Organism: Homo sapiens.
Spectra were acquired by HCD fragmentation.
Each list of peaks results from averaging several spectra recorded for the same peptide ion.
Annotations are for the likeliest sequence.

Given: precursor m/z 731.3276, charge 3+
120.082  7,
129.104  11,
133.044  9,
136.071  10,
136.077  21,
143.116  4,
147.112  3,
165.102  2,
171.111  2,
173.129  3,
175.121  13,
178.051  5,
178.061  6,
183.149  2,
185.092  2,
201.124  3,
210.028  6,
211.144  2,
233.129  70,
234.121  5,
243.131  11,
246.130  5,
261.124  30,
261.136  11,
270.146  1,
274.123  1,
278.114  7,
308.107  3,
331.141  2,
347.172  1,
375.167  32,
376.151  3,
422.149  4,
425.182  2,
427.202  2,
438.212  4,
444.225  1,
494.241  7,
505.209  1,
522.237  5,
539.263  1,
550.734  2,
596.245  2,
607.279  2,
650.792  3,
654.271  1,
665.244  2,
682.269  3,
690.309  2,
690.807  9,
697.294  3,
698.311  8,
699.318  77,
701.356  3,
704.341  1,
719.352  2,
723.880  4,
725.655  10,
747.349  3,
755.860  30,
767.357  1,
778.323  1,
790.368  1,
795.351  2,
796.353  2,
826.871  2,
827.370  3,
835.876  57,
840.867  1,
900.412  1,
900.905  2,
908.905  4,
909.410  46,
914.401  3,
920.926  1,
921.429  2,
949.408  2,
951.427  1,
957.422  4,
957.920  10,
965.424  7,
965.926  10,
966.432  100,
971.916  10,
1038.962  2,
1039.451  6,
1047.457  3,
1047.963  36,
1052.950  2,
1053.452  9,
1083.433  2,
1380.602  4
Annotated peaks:
m/z 175.121: y1
m/z 596.245: y5
m/z 697.294: y6
m/z 427.202: y7²⁺
m/z 550.734: y9²⁺
m/z 607.279: y10²⁺
m/z 650.792: y11²⁺
m/z 699.318: y12²⁺
m/z 755.860: y13²⁺
m/z 835.876: y14²⁺
m/z 909.410: y15²⁺
m/z 966.432: y16²⁺
m/z 1047.963: y17²⁺
m/z 261.124: b2
m/z 375.167: b3
m/z 522.237: b4
m/z 682.269: b5
m/z 795.351: b6
m/z 965.926: b16²⁺
m/z 1083.433: y9-NH3
m/z 1380.602: y12-NH3
m/z 690.309: y12-H2O²⁺
m/z 690.807: y12-NH3²⁺
m/z 747.349: y13-NH3²⁺
m/z 826.871: y14-H2O²⁺
m/z 827.370: y14-NH3²⁺
m/z 900.412: y15-H2O²⁺
m/z 900.905: y15-NH3²⁺
m/z 957.920: y16-NH3²⁺
m/z 1038.962: y17-H2O²⁺
m/z 1039.451: y17-NH3²⁺
m/z 505.209: b4-NH3
m/z 665.244: b5-NH3
m/z 778.323: b6-NH3
m/z 233.129: a2
m/z 347.172: a3
m/z 494.241: a4
m/z 654.271: a5
m/z 767.357: a6
m/z 725.655: precursor-NH3³⁺
m/z 173.129: internal SL-CO
m/z 183.149: internal LP-CO
m/z 185.092: internal PS
m/z 201.124: internal SL
m/z 211.144: internal LP
m/z 246.130: internal C[+57.0215]L-CO
m/z 274.123: internal C[+57.0215]L
m/z 278.114: internal YN
m/z 308.107: internal FC[+57.0215]
m/z 422.149: internal NFC[+57.0215]
m/z 425.182: internal YNF
m/z 120.082: imm(F)
m/z 133.044: imm(C(cam))
m/z 136.077: imm(Y)
Rank 1: PYNFC[+57.0215]LPSLSC[+57.0215]RTSC[+57.0215]SSR (0.99)
Order not fixed by the main ion series: S10-C11, S14-S16